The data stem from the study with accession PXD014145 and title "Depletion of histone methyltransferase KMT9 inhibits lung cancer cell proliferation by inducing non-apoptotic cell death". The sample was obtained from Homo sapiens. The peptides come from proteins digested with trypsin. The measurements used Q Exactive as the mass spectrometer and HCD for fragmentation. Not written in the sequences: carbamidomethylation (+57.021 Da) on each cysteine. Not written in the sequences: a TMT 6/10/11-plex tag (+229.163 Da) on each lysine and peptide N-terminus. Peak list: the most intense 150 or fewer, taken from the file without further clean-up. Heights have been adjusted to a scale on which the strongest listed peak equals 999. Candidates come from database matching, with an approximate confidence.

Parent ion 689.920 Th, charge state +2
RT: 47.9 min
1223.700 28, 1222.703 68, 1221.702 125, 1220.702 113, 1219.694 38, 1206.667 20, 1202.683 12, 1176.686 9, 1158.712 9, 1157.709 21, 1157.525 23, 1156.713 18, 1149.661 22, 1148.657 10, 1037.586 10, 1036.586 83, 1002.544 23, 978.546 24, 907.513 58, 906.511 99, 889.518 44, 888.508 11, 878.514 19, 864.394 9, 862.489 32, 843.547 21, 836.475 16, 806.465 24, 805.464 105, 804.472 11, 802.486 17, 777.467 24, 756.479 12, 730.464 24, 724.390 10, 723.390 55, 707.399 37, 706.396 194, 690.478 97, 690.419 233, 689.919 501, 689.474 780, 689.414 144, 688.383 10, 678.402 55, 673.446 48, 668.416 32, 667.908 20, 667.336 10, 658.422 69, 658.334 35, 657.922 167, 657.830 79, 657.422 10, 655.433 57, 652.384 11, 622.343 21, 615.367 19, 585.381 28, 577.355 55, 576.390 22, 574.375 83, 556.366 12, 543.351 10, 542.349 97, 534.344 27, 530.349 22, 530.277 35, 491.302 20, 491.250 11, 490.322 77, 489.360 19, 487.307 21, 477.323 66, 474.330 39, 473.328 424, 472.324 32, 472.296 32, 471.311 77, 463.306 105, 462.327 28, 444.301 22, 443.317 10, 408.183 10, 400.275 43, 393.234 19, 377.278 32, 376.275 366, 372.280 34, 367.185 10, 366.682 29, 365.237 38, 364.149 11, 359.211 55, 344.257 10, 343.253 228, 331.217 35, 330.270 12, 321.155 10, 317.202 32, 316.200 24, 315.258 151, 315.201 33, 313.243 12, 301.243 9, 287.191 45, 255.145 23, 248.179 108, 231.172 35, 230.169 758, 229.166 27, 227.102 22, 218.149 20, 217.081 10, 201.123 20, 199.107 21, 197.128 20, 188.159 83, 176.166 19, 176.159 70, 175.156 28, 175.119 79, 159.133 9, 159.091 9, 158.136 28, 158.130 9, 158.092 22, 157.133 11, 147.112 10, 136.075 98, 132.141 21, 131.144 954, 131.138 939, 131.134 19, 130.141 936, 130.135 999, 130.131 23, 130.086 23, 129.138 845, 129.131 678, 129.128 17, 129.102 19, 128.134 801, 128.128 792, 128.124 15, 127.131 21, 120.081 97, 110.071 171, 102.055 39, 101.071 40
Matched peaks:
y1 +K	376.28
y2 +P	473.33
y3 +T	574.38
y4 +V	673.45
y5 +E	802.49
y6 +S	889.52
y7 +F	1036.59
b1 +I	343.25
b2 +F	490.32
b3 +S	577.36
b4 +E	706.40
b5 +V	805.46
b6 +T	906.51
y3-H2O	556.37
y4-H2O	655.43
y5-NH3++	393.23
b6-H2O	888.51
a1	315.26
a2	462.33
a4	678.40
a5	777.47
a6	878.51
p++	689.92
int. FSE	364.15
Imm-E	102.06
Imm-F	120.08
tag ion	230.17
reporter	127.13
reporter	128.12
reporter	128.13
reporter	128.13
reporter	129.13
reporter	129.13
reporter	129.14
reporter	130.13
reporter	130.14
reporter	130.14
reporter	131.13
reporter	131.14
reporter	131.14
reporter iso1	132.14
tag ion iso1	231.17
b1 iso1	344.26
y1 iso1	377.28
y2 iso1	474.33
p++ iso1	690.42
b4 iso1	707.40
b5 iso1	806.47
b6 iso1	907.51
y7 iso1	1037.59
Ranking:
- IFSEVTPK - 99%
Bonds covered: 7 of 7
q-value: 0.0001
Protein match: NAD-dependent protein deacetylase sirtuin-2 (SIRT2, Q8IXJ6)
Protein positions: 213-220
Protein's organism: Homo sapiens
Measured neutral mass: 1377.825 Da
Residues the ladder does not order: none